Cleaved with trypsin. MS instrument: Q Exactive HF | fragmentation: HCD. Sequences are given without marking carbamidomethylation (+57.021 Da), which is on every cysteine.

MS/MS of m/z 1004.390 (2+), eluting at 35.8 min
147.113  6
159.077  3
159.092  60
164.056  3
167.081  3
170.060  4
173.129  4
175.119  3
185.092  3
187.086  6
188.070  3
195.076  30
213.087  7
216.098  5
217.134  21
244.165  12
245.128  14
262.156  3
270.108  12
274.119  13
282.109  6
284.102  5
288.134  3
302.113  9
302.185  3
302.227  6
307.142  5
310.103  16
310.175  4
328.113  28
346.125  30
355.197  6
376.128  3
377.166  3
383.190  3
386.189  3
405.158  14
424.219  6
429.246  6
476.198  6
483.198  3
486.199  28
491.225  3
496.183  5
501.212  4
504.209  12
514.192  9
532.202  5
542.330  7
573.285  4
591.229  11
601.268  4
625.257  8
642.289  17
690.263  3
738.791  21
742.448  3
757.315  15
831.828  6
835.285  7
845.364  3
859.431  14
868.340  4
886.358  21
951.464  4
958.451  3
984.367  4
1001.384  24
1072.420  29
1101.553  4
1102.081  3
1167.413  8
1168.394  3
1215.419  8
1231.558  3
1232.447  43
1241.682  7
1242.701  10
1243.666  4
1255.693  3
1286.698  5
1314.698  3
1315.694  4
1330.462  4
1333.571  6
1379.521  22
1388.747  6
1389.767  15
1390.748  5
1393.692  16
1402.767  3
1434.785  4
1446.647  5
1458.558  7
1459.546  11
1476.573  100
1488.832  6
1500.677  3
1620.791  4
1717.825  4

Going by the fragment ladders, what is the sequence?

The neutral mass is 2006.765 Da for the 2+ precursor at m/z 1004.390.

Start at 19.018 (water plus a proton) and follow the y series from the C-terminus:
y1 147.113: +128.095 = K
y2 310.175: +163.062 = Y
y3 424.219: +114.044 = N
y(n) 642.289: +218.070 = a gap that could be A + M(+15.99), or M + S
y(n) 757.315: +115.026 = D
y(n) 886.358: +129.043 = E
y(n) 1001.384: +115.026 = D
y(n) 1072.420: +71.036 = A
y(n) 1232.447: +160.027 = C(+57.02)
y(n) 1379.521: +147.074 = F
y(n) 1476.573: +97.052 = P
Step from the final y ion to the whole peptide (MH+): 531.20 = a stretch of undetermined residues

Start at 1.007 (a proton) and follow the b series from the N-terminus:
b(n) 346.125: +345.118 = a stretch of undetermined residues
b(n) 532.202: +186.077 = W

From these steps alone: <345.118>WPFCADED<218.070>NYK.

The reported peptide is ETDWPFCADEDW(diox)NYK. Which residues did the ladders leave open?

ETD accounts for the 345.118 gap (calc. 345.117).
W(diox) accounts for the 218.070 gap (calc. 218.069).
Whole peptide: calculated 2006.763 Da, measured 2006.765.

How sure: probable
Labelled peaks: {"y1": 147.113, "imm(W)": 159.092, "b2-H2O": 213.087, "internal PF-CO": 217.134, "internal PF": 245.128, "internal DW-CO": 274.119, "internal DW": 302.113, "y2": 310.175, "b3-H2O": 328.113, "b3": 346.125, "internal PFC": 405.158, "y3": 424.219, "internal PFCA": 476.198, "internal W(diox)NY": 496.183, "a4": 504.209, "b4-H2O": 514.192, "b4": 532.202, "y4-NH3": 625.257, "y4": 642.289, "y10++": 690.263, "y11++": 738.791, "y5": 757.315, "y12++": 831.828, "y6-H2O": 868.340, "y6": 886.358, "y7-NH3": 984.367, "y7": 1001.384, "y8": 1072.420, "y9-NH3": 1215.419, "y9": 1232.447, "y10": 1379.521, "y11-H2O": 1458.558, "y11-NH3": 1459.546, "y11": 1476.573}